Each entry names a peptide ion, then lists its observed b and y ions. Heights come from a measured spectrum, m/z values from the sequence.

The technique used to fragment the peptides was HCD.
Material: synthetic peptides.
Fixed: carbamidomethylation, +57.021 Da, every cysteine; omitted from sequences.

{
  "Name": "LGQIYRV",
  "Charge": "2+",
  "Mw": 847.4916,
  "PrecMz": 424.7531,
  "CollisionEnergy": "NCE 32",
  "mass": [118.086, 171.113, 274.187, 299.171, 437.251, 550.335, 678.393, 735.415],
  "intensity": [0.09, 0.13, 0.12, 0.15, 0.36, 0.45, 0.25, 1.00],
  "assignment": ["y1", "b2", "y2", "b3", "y3", "y4", "y5", "y6"]
}

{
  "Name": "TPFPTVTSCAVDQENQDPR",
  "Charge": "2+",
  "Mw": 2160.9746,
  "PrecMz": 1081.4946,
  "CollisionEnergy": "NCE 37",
  "mass": [175.119, 199.108, 272.172, 346.176, 387.199, 443.229, 544.277, 629.300, 758.343, 886.401, 1001.428, 1100.497, 1171.534, 1331.564, 1418.596, 1519.644, 1816.813],
  "intensity": [0.09, 0.16, 1.00, 0.08, 0.01, 0.02, 0.01, 0.03, 0.02, 0.08, 0.06, 0.03, 0.03, 0.03, 0.05, 0.07, 0.02],
  "assignment": ["y1", "b2", "y2", "b3", "y3", "b4", "b5", "y5", "y6", "y7", "y8", "y9", "y10", "y11", "y12", "y13", "y16"]
}

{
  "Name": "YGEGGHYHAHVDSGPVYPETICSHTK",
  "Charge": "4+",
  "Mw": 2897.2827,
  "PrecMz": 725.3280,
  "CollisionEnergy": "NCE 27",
  "mass": [147.113, 221.092, 248.160, 350.135, 373.187, 385.219, 423.711, 472.251, 489.873, 522.224, 536.758, 555.231, 604.765, 609.601, 618.290, 632.282, 662.279, 705.795, 716.350, 734.305, 745.366, 782.832, 812.378, 832.366, 845.891, 846.414, 895.425, 913.898, 972.396, 975.456, 1026.945, 1072.509, 1208.523, 1235.573],
  "intensity": [0.01, 0.02, 0.03, 0.01, 0.02, 0.02, 0.04, 0.04, 0.02, 0.05, 0.80, 0.04, 0.03, 0.02, 0.14, 0.14, 0.04, 0.02, 0.08, 0.34, 0.09, 0.10, 0.01, 1.00, 0.01, 0.21, 0.01, 0.59, 0.01, 0.09, 0.03, 0.42, 0.01, 0.03],
  "assignment": ["y1", "b2", "y2", "b3", "y6++", "y3", "y7++", "y4", "b14+++", "b15+++", "y9++", "b10++", "b11++", "b17+++", "y10++", "y5", "b12++", "b13++", "y12++", "b14++", "y6", "b15++", "y21+++", "b16++", "y15++", "y7", "y16++", "b17++", "b9", "y8", "b19++", "y9", "b11", "y10"]
}

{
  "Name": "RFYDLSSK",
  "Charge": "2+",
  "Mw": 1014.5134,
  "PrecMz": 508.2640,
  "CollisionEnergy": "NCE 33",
  "mass": [147.113, 234.145, 304.177, 321.177, 434.261, 467.240, 549.288, 582.267, 695.351, 712.351, 782.383, 859.420, 869.415],
  "intensity": [0.32, 0.36, 0.03, 0.16, 0.16, 0.07, 0.02, 1.00, 0.23, 0.02, 0.21, 0.02, 0.11],
  "assignment": ["y1", "y2", "b2", "y3", "y4", "b3", "y5", "b4", "b5", "y6", "b6", "y7", "b7"]
}

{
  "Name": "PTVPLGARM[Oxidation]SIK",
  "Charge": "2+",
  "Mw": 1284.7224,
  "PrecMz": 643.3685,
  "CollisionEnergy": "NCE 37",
  "mass": [147.113, 199.108, 298.176, 395.229, 446.258, 494.784, 544.318, 778.424, 891.508, 988.561, 1087.629, 1188.677],
  "intensity": [0.21, 1.00, 0.15, 0.03, 0.03, 0.44, 0.08, 0.21, 0.08, 1.00, 0.08, 0.05],
  "assignment": ["y1", "b2", "b3", "b4", "y8++", "y9++", "y10++", "y7", "y8", "y9", "y10", "y11"]
}

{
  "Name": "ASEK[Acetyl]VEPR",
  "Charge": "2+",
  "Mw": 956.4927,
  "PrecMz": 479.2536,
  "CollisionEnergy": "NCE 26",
  "mass": [159.076, 175.119, 272.172, 288.119, 335.698, 400.219, 401.214, 443.735, 458.225, 500.283, 557.293, 670.388, 686.336, 799.431, 886.463],
  "intensity": [0.18, 0.05, 0.97, 0.03, 0.19, 0.24, 0.63, 0.31, 0.20, 1.00, 0.08, 0.59, 0.05, 0.39, 0.06],
  "assignment": ["b2", "y1", "y2", "b3", "y5++", "y6++", "y3", "y7++", "b4", "y4", "b5", "y5", "b6", "y6", "y7"]
}

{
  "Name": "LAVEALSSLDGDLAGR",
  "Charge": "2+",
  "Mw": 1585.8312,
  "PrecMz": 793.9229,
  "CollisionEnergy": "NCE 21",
  "mass": [175.119, 185.128, 232.140, 284.197, 303.178, 413.239, 416.262, 484.277, 531.289, 587.807, 588.310, 597.361, 652.328, 684.393, 701.862, 703.337, 737.381, 771.425, 816.421, 884.509, 903.453, 990.485, 999.536, 1056.557, 1103.569, 1171.584, 1174.606, 1284.668, 1303.649, 1355.705, 1402.717],
  "intensity": [0.03, 0.13, 0.25, 0.13, 0.14, 0.21, 0.11, 0.41, 0.05, 0.02, 0.27, 0.52, 0.07, 0.21, 0.21, 0.53, 0.02, 0.10, 0.34, 0.08, 0.56, 1.00, 0.12, 0.02, 0.39, 0.05, 0.23, 0.05, 0.15, 0.06, 0.02],
  "assignment": ["y1", "b2", "y2", "b3", "y3", "b4", "y4", "b5", "y5", "y12++", "y6", "b6", "y13++", "b7", "y14++", "y7", "y15++", "b8", "y8", "b9", "y9", "y10", "b10", "b11", "y11", "b12", "y12", "b13", "y13", "b14", "y14"]
}

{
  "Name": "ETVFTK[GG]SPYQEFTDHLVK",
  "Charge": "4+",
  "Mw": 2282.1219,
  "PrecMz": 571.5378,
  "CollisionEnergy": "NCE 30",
  "mass": [147.113, 231.098, 246.181, 248.666, 330.175, 356.703, 359.265, 430.237, 454.230, 459.566, 488.577, 494.759, 496.324, 558.788, 569.290, 578.282, 602.972, 611.351, 640.320, 651.995, 688.846, 712.399, 732.362, 853.431, 859.467, 903.955, 977.489, 988.510, 1116.568, 1279.632],
  "intensity": [0.51, 0.20, 0.24, 0.11, 0.33, 0.10, 0.08, 0.16, 0.09, 0.47, 0.08, 0.10, 0.32, 0.23, 0.20, 0.23, 0.24, 0.21, 0.43, 0.18, 1.00, 0.63, 0.42, 0.26, 0.73, 0.14, 0.10, 0.53, 0.21, 0.07],
  "assignment": ["y1", "b2", "y2", "y4++", "y8+++", "y6++", "y3", "y7++", "b7++", "y11+++", "y12+++", "y8++", "y4", "y9++", "y13+++", "b5", "y14+++", "y5", "y10++", "y15+++", "y11++", "y6", "y12++", "y13++", "y7", "y14++", "y15++", "y8", "y9", "y10"]
}

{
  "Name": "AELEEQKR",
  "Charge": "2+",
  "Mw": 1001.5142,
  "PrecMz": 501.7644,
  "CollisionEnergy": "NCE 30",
  "mass": [175.119, 201.087, 303.214, 314.171, 345.182, 401.725, 431.272, 443.214, 466.246, 560.315, 689.358, 802.442],
  "intensity": [0.23, 0.86, 0.05, 0.15, 0.05, 1.00, 0.22, 0.03, 0.27, 0.49, 0.87, 0.98],
  "assignment": ["y1", "b2", "y2", "b3", "y5++", "y6++", "y3", "b4", "y7++", "y4", "y5", "y6"]
}

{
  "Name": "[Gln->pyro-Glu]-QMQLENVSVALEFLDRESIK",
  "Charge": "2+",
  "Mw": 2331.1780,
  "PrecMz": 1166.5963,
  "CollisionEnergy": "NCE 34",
  "mass": [147.113, 243.080, 260.197, 347.229, 371.138, 484.222, 613.265, 632.373, 727.308, 747.400, 753.912, 803.446, 826.376, 860.484, 924.989, 1007.552, 1136.595, 1249.679, 1320.716, 1419.784, 1506.816, 1605.885, 1719.928, 1848.970],
  "intensity": [0.07, 0.07, 0.03, 0.04, 1.00, 0.41, 0.28, 0.18, 0.08, 0.07, 0.03, 0.05, 0.36, 0.10, 0.05, 0.17, 0.22, 0.19, 0.34, 0.15, 0.49, 0.07, 0.12, 0.04],
  "assignment": ["y1", "b2", "y2", "y3", "b3", "b4", "b5", "y5", "b6", "y6", "y13++", "y14++", "b7", "y7", "y16++", "y8", "y9", "y10", "y11", "y12", "y13", "y14", "y15", "y16"]
}